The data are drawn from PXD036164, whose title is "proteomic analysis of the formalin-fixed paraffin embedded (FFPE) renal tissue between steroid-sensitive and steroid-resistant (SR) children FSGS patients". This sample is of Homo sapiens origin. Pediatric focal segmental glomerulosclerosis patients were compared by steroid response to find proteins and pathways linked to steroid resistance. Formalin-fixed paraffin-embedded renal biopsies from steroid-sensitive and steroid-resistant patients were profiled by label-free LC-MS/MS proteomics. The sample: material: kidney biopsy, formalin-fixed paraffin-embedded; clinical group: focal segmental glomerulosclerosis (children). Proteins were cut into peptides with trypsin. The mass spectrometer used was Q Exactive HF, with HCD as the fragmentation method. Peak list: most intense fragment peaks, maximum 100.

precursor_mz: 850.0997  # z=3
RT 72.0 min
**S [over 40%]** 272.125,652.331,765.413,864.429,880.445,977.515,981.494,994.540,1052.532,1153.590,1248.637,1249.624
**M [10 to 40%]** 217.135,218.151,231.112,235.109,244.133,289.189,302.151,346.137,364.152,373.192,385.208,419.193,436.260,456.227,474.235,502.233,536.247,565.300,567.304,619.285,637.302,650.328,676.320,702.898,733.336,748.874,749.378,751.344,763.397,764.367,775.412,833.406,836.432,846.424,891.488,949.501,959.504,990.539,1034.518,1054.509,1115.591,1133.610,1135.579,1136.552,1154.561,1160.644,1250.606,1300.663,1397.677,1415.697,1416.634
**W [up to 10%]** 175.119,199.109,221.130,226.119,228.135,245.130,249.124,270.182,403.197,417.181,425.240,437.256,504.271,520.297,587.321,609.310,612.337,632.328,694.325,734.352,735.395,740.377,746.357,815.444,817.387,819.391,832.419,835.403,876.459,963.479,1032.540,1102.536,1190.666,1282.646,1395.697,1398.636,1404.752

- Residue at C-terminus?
  Lysine, K.

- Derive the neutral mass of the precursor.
  Mass (neutral) 2547.277 Da, computed as (m/z − 1.00728) × 3.

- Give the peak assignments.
  218.15: y2; 289.19: y3; 436.26: y4; 565.30: y5; 652.33: y6; 765.41: y7; 880.45: y8; 981.49: y9; 1052.53: y10; 1153.59: y11; 1300.66: y12; 1415.70: y13; 199.11: b2; 403.20: b4; 474.24: b5; 637.30: b6; 694.33: b7; 751.34: b8; 864.43: b9; 977.52: b10; 1133.61: b11; 567.30: b11^2; 1248.64: b12; 1395.70: b13; 748.87: b14^2; 963.48: y9-H2O; 1034.52: y10-H2O; 1135.58: y11-H2O; 1136.55: y11-NH3; 1282.65: y12-H2O; 1397.68: y13-H2O; 1398.64: y13-NH3; 456.23: b5-H2O; 619.29: b6-H2O; 676.32: b7-H2O; 733.34: b8-H2O; 846.42: b9-H2O; 959.50: b10-H2O; 1115.59: b11-H2O; 740.38: b14-NH3^2; 609.31: a6; 836.43: a9; 217.14: internal-PF-CO; 221.13: internal-FT-CO; 228.14: internal-GGL; 235.11: internal-AY; 245.13: internal-PF; 249.12: internal-FT; 270.18: internal-LK(+27.99); 272.13: internal-K(+27.99)D; 302.15: internal-PFG; 364.15: internal-DFT; 385.21: internal-LK(+27.99)D; 419.19: internal-K(+27.99)DF; 749.38: b14^2+i

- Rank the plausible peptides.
  TPFGAYGGLLK(+27.99)DFTATDLSEFAAK
Assignment confidence: high, 90%

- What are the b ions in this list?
  b2, b4, b5, b6, b7, b8, b9, b10, b11, b12, b13 and b14.